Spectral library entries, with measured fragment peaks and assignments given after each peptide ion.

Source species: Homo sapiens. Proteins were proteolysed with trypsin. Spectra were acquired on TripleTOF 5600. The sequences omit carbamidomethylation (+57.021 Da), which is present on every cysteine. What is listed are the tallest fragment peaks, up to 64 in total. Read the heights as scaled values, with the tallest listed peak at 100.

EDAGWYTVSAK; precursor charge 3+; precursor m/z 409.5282
84.047 16
84.084 21
86.101 12
120.078 18
136.078 47 immonium Y
147.118 18
159.093 44 immonium W
173.093 16
173.131 18
181.064 17
187.079 16
201.134 14
218.150 26 y2+
227.075 11
235.121 18
237.124 11
244.115 29
248.109 30
253.147 16
260.115 13
287.169 11 y3-H2O+
298.115 32
301.183 13
303.179 28
304.178 19
305.168 12
305.186 65 y3+
317.226 23
338.650 12
345.171 13
355.128 26 b4-H2O+
362.153 14
404.253 61 y4+
411.212 17
414.198 14
414.225 16
432.221 44
433.185 21
447.217 27
447.244 14
450.215 23
450.258 11
482.743 21 y9-H2O++
495.197 14
496.750 37
505.280 30
505.305 100 y5+
530.268 30
531.222 16 a5+
533.271 11
541.214 21 b5-H2O+
559.212 16 b5+
572.271 14
616.390 25
617.383 34
642.352 18
650.346 40 y6-H2O+
650.369 37
659.318 18
668.358 40 y6+
702.337 14
746.423 12
756.372 11
P(correct): 0.98